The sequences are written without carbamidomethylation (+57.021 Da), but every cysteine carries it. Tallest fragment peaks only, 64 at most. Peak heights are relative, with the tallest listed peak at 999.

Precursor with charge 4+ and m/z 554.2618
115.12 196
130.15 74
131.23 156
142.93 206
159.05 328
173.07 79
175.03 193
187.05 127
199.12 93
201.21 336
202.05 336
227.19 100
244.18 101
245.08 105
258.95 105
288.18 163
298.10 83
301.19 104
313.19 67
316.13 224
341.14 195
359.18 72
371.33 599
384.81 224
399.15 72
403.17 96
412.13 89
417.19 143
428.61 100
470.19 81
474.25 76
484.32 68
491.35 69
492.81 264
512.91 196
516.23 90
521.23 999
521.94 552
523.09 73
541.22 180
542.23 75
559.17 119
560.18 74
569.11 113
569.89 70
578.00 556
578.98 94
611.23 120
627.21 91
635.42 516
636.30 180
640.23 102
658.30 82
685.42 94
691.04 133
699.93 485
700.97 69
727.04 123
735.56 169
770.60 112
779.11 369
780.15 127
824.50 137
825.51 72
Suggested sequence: AATGEEVSAEDLGGADLHCRR
Match confidence: 99%
Modifications: only the fixed ones
Elemental formula: C88H144N30O35S
Theoretical neutral mass: 2213.0131 Da
Share of listed intensity explained: 55%
Order not shown by the fragments: G14-D16, L17-H18, C19-R20
Labelled peaks:
m/z 115.12: a2
m/z 142.93: b2
m/z 175.03: y1
m/z 244.18: b3
m/z 301.19: b4
m/z 313.19: y2-H2O
m/z 371.33: y5 2+
m/z 412.13: b5-H2O
m/z 474.25: y3-NH3
m/z 491.35: y3
m/z 492.81: y8 2+
m/z 521.23: y9 2+
m/z 521.94: b11-H2O 2+
m/z 541.22: b6-H2O
m/z 542.23: b6-H2O isotope
m/z 559.17: b6
m/z 578.00: y10 2+
m/z 611.23: y4-NH3
m/z 635.42: y11 2+
m/z 640.23: b7-H2O
m/z 658.30: b7
m/z 699.93: y12 2+
m/z 735.56: y13 2+
m/z 779.11: y14 2+

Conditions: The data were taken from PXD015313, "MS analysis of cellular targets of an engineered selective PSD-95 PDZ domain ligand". Sample origin: Rattus norvegicus. Experimental condition: strain: Sprague-Dawley; material: brain lysate pull-down; extract: streptavidin pull-down, in-gel tryptic digest. Digested with trypsin. Precursors were fragmented using HCD; instrument: Orbitrap Fusion Lumos. Expect fragment mass errors of up to 0.5 m/z.